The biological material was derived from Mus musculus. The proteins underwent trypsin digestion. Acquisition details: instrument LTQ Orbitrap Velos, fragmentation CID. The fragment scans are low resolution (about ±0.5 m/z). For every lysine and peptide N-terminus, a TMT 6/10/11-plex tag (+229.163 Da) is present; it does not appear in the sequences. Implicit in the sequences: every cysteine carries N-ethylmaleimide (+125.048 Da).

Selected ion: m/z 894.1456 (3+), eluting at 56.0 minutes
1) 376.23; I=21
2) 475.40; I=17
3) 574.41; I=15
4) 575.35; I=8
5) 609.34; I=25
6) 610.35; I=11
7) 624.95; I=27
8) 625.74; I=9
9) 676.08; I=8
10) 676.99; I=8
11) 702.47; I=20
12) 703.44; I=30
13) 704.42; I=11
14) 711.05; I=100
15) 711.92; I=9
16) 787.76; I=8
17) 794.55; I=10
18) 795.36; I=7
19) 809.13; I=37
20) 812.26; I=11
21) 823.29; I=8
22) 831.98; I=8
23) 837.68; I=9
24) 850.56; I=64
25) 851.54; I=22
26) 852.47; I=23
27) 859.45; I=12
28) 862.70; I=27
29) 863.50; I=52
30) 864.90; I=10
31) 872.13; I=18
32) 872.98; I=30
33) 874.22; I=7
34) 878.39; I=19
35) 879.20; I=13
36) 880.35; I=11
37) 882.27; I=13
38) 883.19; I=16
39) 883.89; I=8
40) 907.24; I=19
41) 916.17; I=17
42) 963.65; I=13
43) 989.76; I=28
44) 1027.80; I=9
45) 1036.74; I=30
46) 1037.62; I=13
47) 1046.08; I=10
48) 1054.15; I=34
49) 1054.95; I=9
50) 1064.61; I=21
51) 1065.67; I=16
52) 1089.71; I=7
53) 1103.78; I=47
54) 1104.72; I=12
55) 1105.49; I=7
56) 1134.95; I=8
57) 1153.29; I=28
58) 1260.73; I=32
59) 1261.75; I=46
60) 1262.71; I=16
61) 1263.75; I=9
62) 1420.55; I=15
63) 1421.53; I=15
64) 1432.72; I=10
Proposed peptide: ANGHPQQNGDGDPVTLFEVVK (99%)
Modifications: only the fixed ones
Formula: C112[13C]8H188N30[15N]2O37
Precursor mass error: +4.8 ppm
Explained intensity: 57%
Backbone bonds with an ion: 10 of 20
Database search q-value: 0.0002
Protein match: Cohesin subunit SA-1 (Stag1, Q9D3E6)
Residues: 72-92
Order taken from the database: A1-H4, P5-D10, G11-D12, P13-V14
Ion assignments:
376.23,y(1)
475.40,y(2)
574.41,y(3)
609.34,b(4)
610.35,b(4)+i
624.95,b(10)^2
703.44,y(4)
704.42,y(4)+i
711.05,b(12)^2
809.13,b(14)^2
850.56,y(5)
851.54,y(5)+i
859.45,b(15)^2
916.17,b(16)^2
963.65,y(6)
989.76,b(17)^2
1036.74,y(17)^2
1054.15,b(18)^2
1064.61,y(7)
1065.67,y(7)+i
1103.78,b(19)^2
1153.29,b(20)^2
1260.73,y(9)
1420.55,b(12)
1421.53,b(12)+i
1432.72,y(11)